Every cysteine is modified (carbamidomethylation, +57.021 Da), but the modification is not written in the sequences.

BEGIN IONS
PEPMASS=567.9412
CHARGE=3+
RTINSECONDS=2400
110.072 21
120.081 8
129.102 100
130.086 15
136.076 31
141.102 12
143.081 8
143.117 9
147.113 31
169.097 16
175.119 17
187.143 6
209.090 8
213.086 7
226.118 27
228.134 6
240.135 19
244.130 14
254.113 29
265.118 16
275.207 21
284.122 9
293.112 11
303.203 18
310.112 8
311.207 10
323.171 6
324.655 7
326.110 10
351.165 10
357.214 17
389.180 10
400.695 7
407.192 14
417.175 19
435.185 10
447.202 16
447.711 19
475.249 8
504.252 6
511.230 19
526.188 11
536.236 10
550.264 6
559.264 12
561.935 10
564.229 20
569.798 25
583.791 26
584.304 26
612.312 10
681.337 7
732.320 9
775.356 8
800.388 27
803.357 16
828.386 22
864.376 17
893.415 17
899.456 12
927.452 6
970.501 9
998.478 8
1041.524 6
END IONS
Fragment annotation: y1 +K = 147.113; y2 +K = 275.207; y7 = 800.388; y7^2+ = 400.695; y8 +V = 899.456; y9 +A = 970.501; y10 +A = 1041.524; y11^2+ +P = 569.798; b3 +[Formyl]-DKY = 435.185; b4 +E = 564.229; b6 +PA = 732.320; b7 +A = 803.357; y1-H2O = 129.102; y1-NH3 = 130.086; b2-H2O = 254.113; b3-H2O = 417.175; b3-H2O^2+ = 209.090; a2 = 244.130; a3 = 407.192; a4 = 536.236; a7 = 775.356; parent-H2O^3+ = 561.935; int(PAA) = 240.135; int(HGD) = 310.112; Imm-H = 110.072; Imm-Y = 136.076
Peptide: [Formyl]-DKYEPAAVSEHGDKK
Probability correct: 0.55

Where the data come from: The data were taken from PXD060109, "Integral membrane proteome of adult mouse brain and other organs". The sample originates from Mus musculus. Label-free quantitative proteomics of integral membrane fractions from brain and other organs of adult wild-type mice, used to compare the abundance of calcium transport systems (PMCA, NCX, SERCA) across tissues. There is one run per tissue. Recorded for this sample: genotype: wild type; material: intestine; extract: integral membrane fraction (carbonate-extracted); time: adult. Digest: trypsin.